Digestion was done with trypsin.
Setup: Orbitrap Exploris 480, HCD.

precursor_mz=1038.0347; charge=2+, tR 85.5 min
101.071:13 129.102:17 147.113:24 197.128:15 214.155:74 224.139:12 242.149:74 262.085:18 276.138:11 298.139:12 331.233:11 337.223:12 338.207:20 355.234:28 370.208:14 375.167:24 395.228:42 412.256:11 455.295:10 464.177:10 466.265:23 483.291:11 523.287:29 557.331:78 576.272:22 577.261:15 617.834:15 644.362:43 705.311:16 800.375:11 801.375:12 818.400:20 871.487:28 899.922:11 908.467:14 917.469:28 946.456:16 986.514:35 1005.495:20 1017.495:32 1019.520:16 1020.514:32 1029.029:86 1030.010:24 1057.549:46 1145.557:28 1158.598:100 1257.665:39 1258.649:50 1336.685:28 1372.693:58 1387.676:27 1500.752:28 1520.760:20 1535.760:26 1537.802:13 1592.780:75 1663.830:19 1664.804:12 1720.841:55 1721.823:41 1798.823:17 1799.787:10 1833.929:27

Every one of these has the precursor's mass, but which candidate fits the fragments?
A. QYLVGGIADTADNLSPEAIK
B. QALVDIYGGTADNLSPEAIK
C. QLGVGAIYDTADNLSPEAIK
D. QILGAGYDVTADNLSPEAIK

Choice D (QILGAGYDVTADNLSPEAIK).

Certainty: confident
Fragment ions: y11 1158.598, parent-H2O²⁺ 1029.029, y5 557.331, y15 1592.780, a2 214.155, b2 242.149, y13 1372.693, y17 1720.841, y10 1057.549, y6 644.362, b4-NH3 395.228, y12 1257.665, y9 986.514, b6-NH3 523.287, b3 355.234, y8 871.487, b9 917.469, y18 1833.929, y14 1535.760, y1 147.113, b5-NH3 466.265, b8 818.400, b3-NH3 338.207, y1-H2O 129.102, y18-H2O²⁺ 908.467, a1 101.071, b2-H2O 224.139, b8-NH3 801.375, b3-H2O 337.223, int. PEA 298.139, b5 483.291, y3 331.233, b4 412.256, a5 455.295